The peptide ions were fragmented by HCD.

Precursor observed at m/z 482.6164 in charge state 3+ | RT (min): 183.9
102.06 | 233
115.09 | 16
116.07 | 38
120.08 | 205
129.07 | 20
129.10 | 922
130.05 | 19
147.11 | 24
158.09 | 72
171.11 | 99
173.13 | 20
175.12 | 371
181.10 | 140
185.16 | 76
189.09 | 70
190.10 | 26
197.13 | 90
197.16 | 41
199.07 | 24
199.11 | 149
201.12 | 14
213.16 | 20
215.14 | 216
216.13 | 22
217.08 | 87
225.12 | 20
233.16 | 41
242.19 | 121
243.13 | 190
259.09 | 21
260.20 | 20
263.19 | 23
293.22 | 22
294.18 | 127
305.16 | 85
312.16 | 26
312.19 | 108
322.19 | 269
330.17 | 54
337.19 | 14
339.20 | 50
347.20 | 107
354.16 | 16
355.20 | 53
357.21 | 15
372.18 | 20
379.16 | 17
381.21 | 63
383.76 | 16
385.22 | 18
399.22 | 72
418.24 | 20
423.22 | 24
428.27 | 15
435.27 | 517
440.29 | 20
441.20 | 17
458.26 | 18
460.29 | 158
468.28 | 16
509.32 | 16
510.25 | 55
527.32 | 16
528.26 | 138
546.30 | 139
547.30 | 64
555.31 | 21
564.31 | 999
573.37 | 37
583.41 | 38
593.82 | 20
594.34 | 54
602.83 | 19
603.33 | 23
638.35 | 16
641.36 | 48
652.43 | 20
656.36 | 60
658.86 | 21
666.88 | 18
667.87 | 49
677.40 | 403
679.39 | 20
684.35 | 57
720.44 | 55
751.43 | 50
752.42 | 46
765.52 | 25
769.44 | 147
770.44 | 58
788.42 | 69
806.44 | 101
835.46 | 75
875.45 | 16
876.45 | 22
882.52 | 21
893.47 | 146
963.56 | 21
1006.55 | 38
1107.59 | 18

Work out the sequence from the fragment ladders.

The 3+ precursor ion, m/z 482.6164, has neutral mass 1444.827 Da.

Stepping through the y ions from the C-terminus, beginning from water plus a proton (19.018):
y1 175.12: +156.10 = R
y2 322.19: +147.07 = F
y3 435.27: +113.08 = L/I
y4 564.31: +129.04 = E
y5 677.40: +113.09 = L/I
y6 806.44: +129.04 = E
y7 893.47: +87.03 = S
y8 1006.55: +113.08 = L/I
Step from the final y ion to the whole peptide (MH+): 439.28 = a gap (residues unknown)

b ions: N-terminus first, starting mass one proton (1.007):
b2 242.19: +241.18 = tentatively K + L/I, order unknown
b4 440.29: +198.10 = tentatively P + T, order unknown
b? 769.44: +329.15 = a gap (residues unknown)
b? 882.52: +113.08 = L/I

Result: (241.18 Da)(198.10 Da)LSELELFR, incomplete where a mass is shown. Any L could be I.

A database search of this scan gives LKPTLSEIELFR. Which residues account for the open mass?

- LK: calculated 241.179, observed 241.18
- PT: calculated 198.100, observed 198.10
The whole peptide comes to 1444.829 Da, against 1444.827 measured.

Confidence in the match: 99%
Labelled peaks:
- 102.06: immonium E
- 120.08: immonium F
- 158.09: y1-17
- 171.11: PT-28 internal
- 173.13: LS-28 internal
- 175.12: y1
- 181.10: PT-18 internal
- 189.09: SE-28 internal
- 197.13: TL-18 internal
- 199.07: SE-18 internal
- 199.11: PT internal
- 201.12: LS internal
- 215.14: TL internal
- 217.08: SE internal
- 225.12: EI-18 internal
- 242.19: b2
- 243.13: EI internal
- 305.16: y2-17
- 312.19: b6-17^2
- 322.19: y2
- 330.17: LSE internal
- 339.20: y5^2
- 385.22: b7^2
- 399.22: PTLS internal
- 418.24: y3-17
- 435.27: y3
- 440.29: b4
- 528.26: PTLSE internal
- 546.30: y4-18
- 564.31: y4
- 593.82: y10-18^2
- 602.83: y10^2
- 666.88: y11^2
- 677.40: y5
- 751.43: b7-18
- 752.42: b7-17
- 769.44: b7
- 788.42: y6-18
- 806.44: y6
- 876.45: y7-17
- 882.52: b8
- 893.47: y7
- 1006.55: y8